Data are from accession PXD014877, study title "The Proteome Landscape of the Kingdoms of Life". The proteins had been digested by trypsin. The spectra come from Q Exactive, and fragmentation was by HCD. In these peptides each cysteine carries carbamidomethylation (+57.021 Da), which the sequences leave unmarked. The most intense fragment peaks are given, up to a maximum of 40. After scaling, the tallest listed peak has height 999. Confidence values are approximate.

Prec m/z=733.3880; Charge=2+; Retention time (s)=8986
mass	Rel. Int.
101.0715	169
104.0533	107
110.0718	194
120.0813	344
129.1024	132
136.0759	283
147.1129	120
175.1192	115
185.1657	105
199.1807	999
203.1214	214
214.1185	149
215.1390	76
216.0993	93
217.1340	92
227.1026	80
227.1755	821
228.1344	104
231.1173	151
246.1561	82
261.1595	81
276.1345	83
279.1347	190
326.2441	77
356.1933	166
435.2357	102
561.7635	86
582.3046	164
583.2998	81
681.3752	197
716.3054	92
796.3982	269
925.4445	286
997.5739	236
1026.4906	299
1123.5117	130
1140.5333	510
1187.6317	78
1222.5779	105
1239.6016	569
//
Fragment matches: 279.1347 (y2+ +PY), 435.2357 (y3+ +R), 582.3046 (y4+ +F), 681.3752 (y5+ +V), 796.3982 (y6+ +D), 925.4445 (y7+ +E), 1026.4906 (y8+ +T), 1140.5333 (y9+ +N), 1239.6016 (y10+ +V), 227.1755 (b2+ +LI), 326.2441 (b3+ +V), 1123.5117 (y9-NH3+), 561.7635 (y9-H2O++), 1222.5779 (y10-NH3+), 199.1807 (a2+), 214.1185 (internal VN), 216.0993 (internal NT), 120.0813 (immonium F), 136.0759 (immonium Y)
Top hit: LIVNTEDVFRPY (confidence 0.99)
Modified residues: none
Elemental formula: C68H104N16O20
Theoretical neutral mass: 1464.7613 Da
Precursor error: +0.1 ppm
Matched intensity: 69%
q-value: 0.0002
Neutral mass: 1464.761 Da
Peptide ends: one end was not made by the enzyme